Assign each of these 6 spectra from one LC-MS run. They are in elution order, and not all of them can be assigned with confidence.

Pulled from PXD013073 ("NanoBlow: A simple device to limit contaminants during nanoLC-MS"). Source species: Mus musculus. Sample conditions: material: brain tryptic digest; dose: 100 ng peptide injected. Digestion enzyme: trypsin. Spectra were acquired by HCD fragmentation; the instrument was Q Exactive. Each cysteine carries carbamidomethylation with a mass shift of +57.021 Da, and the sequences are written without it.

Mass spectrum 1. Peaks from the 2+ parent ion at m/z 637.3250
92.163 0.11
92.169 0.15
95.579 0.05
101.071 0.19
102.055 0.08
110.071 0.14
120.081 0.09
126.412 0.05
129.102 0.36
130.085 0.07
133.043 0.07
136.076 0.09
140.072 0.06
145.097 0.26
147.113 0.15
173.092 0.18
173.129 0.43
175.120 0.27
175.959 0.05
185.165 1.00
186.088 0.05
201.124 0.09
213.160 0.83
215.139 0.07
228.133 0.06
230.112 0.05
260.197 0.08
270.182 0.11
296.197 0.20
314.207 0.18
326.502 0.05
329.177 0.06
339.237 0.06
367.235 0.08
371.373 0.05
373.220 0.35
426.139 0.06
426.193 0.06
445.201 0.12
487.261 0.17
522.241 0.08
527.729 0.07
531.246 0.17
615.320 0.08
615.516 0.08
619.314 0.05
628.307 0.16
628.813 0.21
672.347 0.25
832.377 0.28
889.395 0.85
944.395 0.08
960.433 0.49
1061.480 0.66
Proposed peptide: VLTAGCGQNPTR, 0.99
Share of listed intensity explained: 72%
Fragment matches: 101.071 Q immonium, 133.043 C(cam) immonium, 145.097 internal TA-CO, 173.092 internal TA, 175.120 y1, 185.165 a2, 186.088 internal GQ, 213.160 b2, 215.139 internal LT, 230.112 internal TAG, 296.197 b3-H2O, 314.207 b3, 367.235 b4-H2O, 373.220 y3, 445.201 y8 2+, 487.261 y4, 522.241 y10-H2O 2+, 531.246 y10 2+, 615.320 y5, 628.307 p-H2O 2+, 628.813 p-NH3 2+, 672.347 y6, 832.377 y7, 889.395 y8, 960.433 y9, 1061.480 y10

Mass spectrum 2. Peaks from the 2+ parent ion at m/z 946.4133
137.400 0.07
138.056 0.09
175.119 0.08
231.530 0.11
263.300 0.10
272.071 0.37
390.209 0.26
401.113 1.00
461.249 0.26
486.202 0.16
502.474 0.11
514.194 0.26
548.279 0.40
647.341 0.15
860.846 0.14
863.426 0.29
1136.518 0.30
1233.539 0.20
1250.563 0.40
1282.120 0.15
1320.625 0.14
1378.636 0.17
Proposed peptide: CQ[Ammonia-loss]EIQNGSESEVSASQR, 0.75
Fragment matches: 175.119 y1, 272.071 b2, 390.209 y3, 401.113 b3, 461.249 y4, 486.202 a4, 514.194 b4, 548.279 y5, 647.341 y6, 863.426 y8, 1136.518 y11, 1233.539 y12-NH3, 1250.563 y12, 1378.636 y13

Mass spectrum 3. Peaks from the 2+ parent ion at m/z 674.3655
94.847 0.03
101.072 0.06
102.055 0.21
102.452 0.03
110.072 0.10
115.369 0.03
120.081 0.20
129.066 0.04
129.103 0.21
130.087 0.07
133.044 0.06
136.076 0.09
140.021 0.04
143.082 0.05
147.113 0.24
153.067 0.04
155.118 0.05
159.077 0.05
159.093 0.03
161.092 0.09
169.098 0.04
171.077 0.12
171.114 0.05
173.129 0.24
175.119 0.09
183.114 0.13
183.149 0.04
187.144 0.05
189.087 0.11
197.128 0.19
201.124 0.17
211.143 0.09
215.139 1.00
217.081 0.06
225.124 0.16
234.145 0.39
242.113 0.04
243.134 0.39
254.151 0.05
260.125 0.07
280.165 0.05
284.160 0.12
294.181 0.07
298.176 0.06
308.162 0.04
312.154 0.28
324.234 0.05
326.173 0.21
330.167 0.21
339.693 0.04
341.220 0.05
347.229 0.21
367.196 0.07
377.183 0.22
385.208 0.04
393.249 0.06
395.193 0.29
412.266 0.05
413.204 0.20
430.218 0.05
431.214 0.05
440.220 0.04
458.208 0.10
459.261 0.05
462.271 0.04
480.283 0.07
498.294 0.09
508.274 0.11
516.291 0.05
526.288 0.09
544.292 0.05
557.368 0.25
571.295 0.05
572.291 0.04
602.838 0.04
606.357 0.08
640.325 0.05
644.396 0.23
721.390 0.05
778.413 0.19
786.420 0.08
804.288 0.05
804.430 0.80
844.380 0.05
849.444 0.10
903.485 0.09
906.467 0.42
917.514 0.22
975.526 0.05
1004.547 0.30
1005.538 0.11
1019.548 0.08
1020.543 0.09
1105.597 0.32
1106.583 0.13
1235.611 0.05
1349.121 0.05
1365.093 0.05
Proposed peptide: ELTSICSPIISK, 0.99
Share of listed intensity explained: 57% | Source protein: Heat shock 70 kDa protein 4 (Hspa4, Q61316)
Fragment matches: 102.055 a1, 129.103 y1-H2O, 130.087 y1-NH3, 133.044 C(cam) immonium, 147.113 y1, 161.092 internal TS-CO, 171.077 internal TS-H2O, 173.129 internal SI-CO, 183.114 internal SI-H2O, 183.149 internal PI-CO, 189.087 internal TS, 201.124 internal SI, 211.143 internal PI, 215.139 a2, 225.124 b2-H2O, 234.145 y2, 243.134 b2, 280.165 internal SPI-H2O, 298.176 internal SPI, 326.173 b3-H2O, 347.229 y3, 413.204 b4-H2O, 431.214 b4, 458.208 internal ICSP, 459.261 y8 2+, 526.288 b5-H2O, 544.292 b5, 557.368 y5, 644.396 y6, 786.420 y7-H2O, 804.430 y7, 917.514 y8, 1004.547 y9, 1105.597 y10

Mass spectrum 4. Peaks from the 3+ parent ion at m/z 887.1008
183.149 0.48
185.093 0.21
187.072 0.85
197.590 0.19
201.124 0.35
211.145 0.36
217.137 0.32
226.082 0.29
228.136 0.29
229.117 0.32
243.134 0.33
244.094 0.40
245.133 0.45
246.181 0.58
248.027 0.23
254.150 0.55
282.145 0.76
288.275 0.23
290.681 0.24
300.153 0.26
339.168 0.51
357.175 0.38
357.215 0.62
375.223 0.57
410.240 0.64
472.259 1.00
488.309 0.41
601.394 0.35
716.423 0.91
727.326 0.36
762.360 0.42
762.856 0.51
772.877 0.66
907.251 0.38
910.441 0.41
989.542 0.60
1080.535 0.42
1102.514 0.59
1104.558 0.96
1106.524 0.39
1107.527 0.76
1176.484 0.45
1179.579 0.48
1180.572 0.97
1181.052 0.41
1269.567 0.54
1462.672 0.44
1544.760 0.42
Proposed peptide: EGLGVNEVHYVDN[Deamidated]QDCIDLIEVK, 0.70; else EGLGVNEVHYVDNQ[Deamidated]DCIDLIEVK, 0.25
These differ only in where the modification sits.
Source protein: Unconventional myosin-VI (Myo6, Q64331)
Fragment matches under the best match: 187.072 b2, 201.124 internal EV-CO, 226.082 internal NE-H2O, 228.136 internal GLG, 229.117 internal EV, 243.134 internal IE, 244.094 internal NE, 246.181 y2, 282.145 b3-H2O, 300.153 b3, 339.168 b4-H2O, 357.175 b4, 357.215 y3-H2O, 375.223 y3, 488.309 y4, 601.394 y5, 716.423 y6, 989.542 y8, 1102.514 y18 2+, 1104.558 y9, 1179.579 b11-H2O, 1180.572 y20 2+, 1462.672 y12

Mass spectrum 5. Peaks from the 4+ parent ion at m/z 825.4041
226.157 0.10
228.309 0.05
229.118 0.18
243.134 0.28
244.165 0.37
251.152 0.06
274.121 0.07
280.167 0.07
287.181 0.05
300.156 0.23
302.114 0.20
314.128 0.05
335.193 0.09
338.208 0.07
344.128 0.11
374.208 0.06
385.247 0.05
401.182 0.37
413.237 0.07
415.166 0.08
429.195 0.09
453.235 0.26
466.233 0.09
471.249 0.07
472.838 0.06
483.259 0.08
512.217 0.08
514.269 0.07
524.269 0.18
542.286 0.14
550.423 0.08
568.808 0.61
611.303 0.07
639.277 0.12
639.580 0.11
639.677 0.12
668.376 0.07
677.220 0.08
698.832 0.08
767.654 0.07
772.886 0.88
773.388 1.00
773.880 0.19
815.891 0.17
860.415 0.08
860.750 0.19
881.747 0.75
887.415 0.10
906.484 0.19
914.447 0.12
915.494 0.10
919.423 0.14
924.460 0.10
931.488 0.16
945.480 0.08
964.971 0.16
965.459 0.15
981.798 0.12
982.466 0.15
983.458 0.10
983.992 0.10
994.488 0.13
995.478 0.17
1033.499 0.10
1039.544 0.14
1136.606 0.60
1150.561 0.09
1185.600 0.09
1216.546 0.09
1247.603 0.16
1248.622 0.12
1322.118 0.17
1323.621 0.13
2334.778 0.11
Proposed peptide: ELLDALPMDAYTHGCILHPELTTDSM[Oxidation]IPK selected as M+1, 0.85
Share of listed intensity explained: 28% | Source protein: Ganglioside-induced differentiation-associated protein 1-like 1 (Gdap1l1, Q8VE33)
Fragment matches: 226.157 y2-H2O, 243.134 b2, 244.165 y2, 300.156 internal LDA, 338.208 b3-H2O, 344.128 internal PMD, 413.237 internal LLDA, 415.166 internal PMDA, 453.235 b4-H2O, 471.249 b4, 524.269 b5-H2O, 542.286 b5, 881.747 y23 3+, 914.447 y16 2+, 919.423 y24 3+, 1033.499 y18 2+, 1150.561 y10, 1247.603 y11, 1322.118 y23 2+

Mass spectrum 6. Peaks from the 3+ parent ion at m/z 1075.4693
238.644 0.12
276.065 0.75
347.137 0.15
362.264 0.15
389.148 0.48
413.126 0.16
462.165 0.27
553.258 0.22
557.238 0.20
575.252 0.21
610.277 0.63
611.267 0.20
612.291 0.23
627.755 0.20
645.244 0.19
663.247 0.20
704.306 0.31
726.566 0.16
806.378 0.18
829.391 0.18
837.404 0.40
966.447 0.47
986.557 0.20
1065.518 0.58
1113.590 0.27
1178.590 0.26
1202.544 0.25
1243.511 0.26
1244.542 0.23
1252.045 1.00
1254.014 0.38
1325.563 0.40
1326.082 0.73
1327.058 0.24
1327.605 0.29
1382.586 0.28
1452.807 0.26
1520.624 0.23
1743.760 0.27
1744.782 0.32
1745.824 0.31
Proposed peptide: SVCDLFPSYCHNGGQ[Deamidated]CYLVENIGAFCR, 0.45; else SVCDLFPSYCHN[Deamidated]GGQCYLVENIGAFCR, 0.40
These differ only in where the modification sits.
Source protein: Chondroitin sulfate proteoglycan 5 (Cspg5, Q71M36)
Fragment matches under the best match: 276.065 internal CD, 347.137 b3, 389.148 internal CDL, 462.165 b4, 553.258 y4, 557.238 b5-H2O, 575.252 b5, 610.277 y5, 645.244 internal PSYCH, 704.306 b6-H2O, 837.404 y7, 966.447 y8, 1065.518 y9, 1178.590 y10, 1243.511 y21-NH3 2+, 1252.045 y21 2+, 1325.563 y22 2+, 1744.782 y15